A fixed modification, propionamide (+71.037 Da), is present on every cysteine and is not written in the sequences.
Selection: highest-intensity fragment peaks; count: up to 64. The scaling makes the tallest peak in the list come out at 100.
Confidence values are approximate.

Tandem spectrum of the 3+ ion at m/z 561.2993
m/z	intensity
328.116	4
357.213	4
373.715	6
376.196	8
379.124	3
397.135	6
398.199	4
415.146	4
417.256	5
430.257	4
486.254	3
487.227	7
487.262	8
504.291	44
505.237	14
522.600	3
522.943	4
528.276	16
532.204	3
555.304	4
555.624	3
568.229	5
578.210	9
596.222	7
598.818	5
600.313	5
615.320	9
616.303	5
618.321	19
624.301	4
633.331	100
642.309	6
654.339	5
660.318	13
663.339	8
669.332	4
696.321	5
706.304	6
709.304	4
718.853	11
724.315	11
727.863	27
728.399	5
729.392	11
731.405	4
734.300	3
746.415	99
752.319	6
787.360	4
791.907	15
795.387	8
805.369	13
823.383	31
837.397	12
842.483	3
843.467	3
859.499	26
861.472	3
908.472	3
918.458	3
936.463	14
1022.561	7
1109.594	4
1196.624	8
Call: VKEESSYILESNRK
How sure: almost certain, 99%
Molecular formula: C72H120N20O26; Calculated monoisotopic mass: 1680.8683 Da; Explained intensity: 76%; Protein: Protein RUFY3 (RUFY3, Q7L099); Species: Homo sapiens; Neutral mass: 1680.876 Da
Assigned peaks: 357.21 b3, 373.72 y6++, 417.26 y3, 430.26 y7++, 486.25 b4, 487.23 internal ESNR, 487.26 y4-NH3, 504.29 y4, 528.28 y13+++, 555.30 y9++, 555.62 precursor-NH3+++, 598.82 y10++, 615.32 y5-H2O, 616.30 y5-NH3, 633.33 y5, 642.31 b6-H2O, 654.34 y11-H2O++, 660.32 b6, 663.34 y11++, 718.85 y12-H2O++, 727.86 y12++, 728.40 y6-H2O, 729.39 y6-NH3, 746.42 y6, 791.91 y13++, 795.39 a7, 805.37 b7-H2O, 823.38 b7, 842.48 y7-NH3, 859.50 y7, 908.47 a8, 918.46 b8-H2O, 936.46 b8, 1022.56 y8, 1109.59 y9, 1196.62 y10

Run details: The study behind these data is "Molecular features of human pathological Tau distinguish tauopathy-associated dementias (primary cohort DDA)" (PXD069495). Organism of origin: Homo sapiens. Recorded for this sample: material: cerebral cortex; clinical group: chronic traumatic encephalopathy; extract: sarkosyl-insoluble fraction. For digestion, trypsin was used. The peptides were measured on timsTOF Pro.